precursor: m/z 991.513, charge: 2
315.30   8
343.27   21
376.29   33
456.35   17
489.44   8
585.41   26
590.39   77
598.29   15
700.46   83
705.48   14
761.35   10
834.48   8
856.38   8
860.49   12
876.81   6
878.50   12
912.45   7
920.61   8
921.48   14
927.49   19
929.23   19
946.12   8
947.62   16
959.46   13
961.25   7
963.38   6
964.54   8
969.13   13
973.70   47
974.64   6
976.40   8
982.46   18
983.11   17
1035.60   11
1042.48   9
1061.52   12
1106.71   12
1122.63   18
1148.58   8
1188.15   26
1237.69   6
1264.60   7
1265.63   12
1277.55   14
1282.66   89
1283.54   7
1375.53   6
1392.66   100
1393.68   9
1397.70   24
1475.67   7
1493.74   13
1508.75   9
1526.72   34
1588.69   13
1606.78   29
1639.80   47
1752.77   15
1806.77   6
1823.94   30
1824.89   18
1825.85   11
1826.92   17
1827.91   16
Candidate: [+229.1629]-IIEDC[+57.0215]SNSEDTIK[+229.1629]
Estimated probability: 0.99
Modifications: a TMT 6/10/11-plex tag on the N-terminus, carbamidomethylation on C5 and a TMT 6/10/11-plex tag on K13; Elemental formula: C77[13C]8H142N18[15N]2O31S; Calculated monoisotopic mass: 1981.0080 Da; Intensity explained: 67%; Backbone bonds with an ion: 12 of 12; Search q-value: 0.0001; Organism: Homo sapiens; Observed mass: 1981.011 Da; Order not fixed by the main ion series: none
Peak assignments: a(1)+ (315.30), b(1)+ (343.27), y(1)+ (376.29), b(2)+ (456.35), y(2)+ (489.44), b(3)+ (585.41), y(3)+ (590.39), b(4)+ (700.46), y(4)+ (705.48), y(5)+ (834.48), b(5)+ (860.49), y(6)+ (921.48), b(6)+ (947.62), precursor-H2O++ (982.46), y(7)+ (1035.60), b(7)+ (1061.52), y(8)+ (1122.63), b(8)+ (1148.58), y(9)-H2O+ (1264.60), y(9)-NH3+ (1265.63), b(9)+ (1277.55), y(9)+ (1282.66), y(9)+ isotope (1283.54), b(10)-NH3+ (1375.53), b(10)+ (1392.66), b(10)+ isotope (1393.68), y(10)+ (1397.70), b(11)-H2O+ (1475.67), b(11)+ (1493.74), y(11)-H2O+ (1508.75), y(11)+ (1526.72), b(12)-H2O+ (1588.69), b(12)+ (1606.78), y(12)+ (1639.80)

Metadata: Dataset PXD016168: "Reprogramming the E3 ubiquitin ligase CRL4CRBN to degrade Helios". The biological material was derived from Homo sapiens. Recorded for this sample: run type: fraction series; strain: Jurkat; material: cells; health: T-cell acute lymphoblastic leukemia cell line; time: 4 hours; tmt channels: vehicle (DMSO) x3, ALV1 1 µM, ALV2 1 µM; fraction: 8. Proteins were subjected to digestion with trypsin. How were the spectra acquired? On Orbitrap Fusion Lumos, using CID. Fragment tolerance: 0.5 m/z.